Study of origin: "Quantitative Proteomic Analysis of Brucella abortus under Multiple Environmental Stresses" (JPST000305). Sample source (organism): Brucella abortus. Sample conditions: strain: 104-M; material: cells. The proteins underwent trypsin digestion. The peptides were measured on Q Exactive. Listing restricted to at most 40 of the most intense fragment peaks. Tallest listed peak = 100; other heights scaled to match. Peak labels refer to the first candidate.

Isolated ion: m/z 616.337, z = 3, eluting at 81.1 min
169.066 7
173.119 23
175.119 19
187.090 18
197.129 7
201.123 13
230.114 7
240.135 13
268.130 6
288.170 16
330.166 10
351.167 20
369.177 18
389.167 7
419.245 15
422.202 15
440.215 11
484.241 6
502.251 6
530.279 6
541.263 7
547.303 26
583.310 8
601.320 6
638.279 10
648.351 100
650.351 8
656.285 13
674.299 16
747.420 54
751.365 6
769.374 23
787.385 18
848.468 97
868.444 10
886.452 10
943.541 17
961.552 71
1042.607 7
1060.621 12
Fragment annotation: y1 at 175.119; internal-VT at 201.123; internal-TQ at 230.114; b3-H2O at 268.130; internal-TDL at 330.166; b4-H2O at 369.177; internal-TATD at 389.167; y3 at 419.245; b5-H2O at 440.215; y4-NH3 at 530.279; b6-H2O at 541.263; y4 at 547.303; y5 at 648.351; b7-H2O at 656.285; b7 at 674.299; y6 at 747.420; b8-H2O at 769.374; b8 at 787.385; y7 at 848.468; b9-H2O at 868.444; b9 at 886.452; y8-H2O at 943.541; y8 at 961.552; y9-H2O at 1042.607; y9 at 1060.621
Leading candidate: EGVTATDLVLTVTQMLR
Posterior probability: 99%
PTMs: none; Monoisotopic mass: 1845.9870 Da; Intensity explained: 78%; Bonds covered: 9 of 16; Source protein: Aconitate hydratase (acnA, Q57FS8); Taxon: Brucella abortus; Observed mass: 1845.989 Da; Order not shown by the fragments: E1-D7, M15-L16